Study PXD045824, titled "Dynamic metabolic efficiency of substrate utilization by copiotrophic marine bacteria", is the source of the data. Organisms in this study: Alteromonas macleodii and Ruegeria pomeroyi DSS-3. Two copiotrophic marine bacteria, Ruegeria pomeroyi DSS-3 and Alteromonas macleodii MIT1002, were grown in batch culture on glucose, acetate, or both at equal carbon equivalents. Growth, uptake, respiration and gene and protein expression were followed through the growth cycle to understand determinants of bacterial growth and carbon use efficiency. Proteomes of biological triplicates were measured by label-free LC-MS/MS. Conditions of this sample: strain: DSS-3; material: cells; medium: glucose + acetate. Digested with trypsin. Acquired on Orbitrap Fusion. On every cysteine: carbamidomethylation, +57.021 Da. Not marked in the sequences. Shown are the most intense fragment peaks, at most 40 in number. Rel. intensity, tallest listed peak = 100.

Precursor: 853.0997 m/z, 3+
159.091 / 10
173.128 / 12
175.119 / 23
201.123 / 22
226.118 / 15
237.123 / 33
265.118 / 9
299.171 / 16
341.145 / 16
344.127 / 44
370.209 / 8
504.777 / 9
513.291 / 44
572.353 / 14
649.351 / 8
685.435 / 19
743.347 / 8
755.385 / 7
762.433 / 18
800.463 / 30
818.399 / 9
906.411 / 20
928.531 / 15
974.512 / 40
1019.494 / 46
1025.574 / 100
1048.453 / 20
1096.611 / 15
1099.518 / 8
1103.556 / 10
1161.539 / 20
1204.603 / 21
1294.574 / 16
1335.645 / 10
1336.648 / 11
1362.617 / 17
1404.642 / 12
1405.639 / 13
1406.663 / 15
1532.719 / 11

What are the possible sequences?
TYGINGHYIPMDVAPQDLAQVVR
Probability: 0.99

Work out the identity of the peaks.
1025.57: y9, 1019.49: b9, 344.13: int(PMD), 513.29: y9²⁺, 237.12: a2, 800.46: y7, 175.12: y1, 906.41: b8, 685.44: y6, 1362.62: b12, 299.17: int(AQV), 341.15: int(PQD), 1096.61: y10, 226.12: int(PQ), 572.35: y5, 1532.72: b14, 265.12: b2, 504.78: y9-NH3²⁺, 743.35: b7, 1099.52: b10-NH3

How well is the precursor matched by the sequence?
The theoretical m/z is 853.1004, which gives an error of -0.9 ppm.

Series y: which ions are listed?
y1, y5, y6, y7, y9 and y10.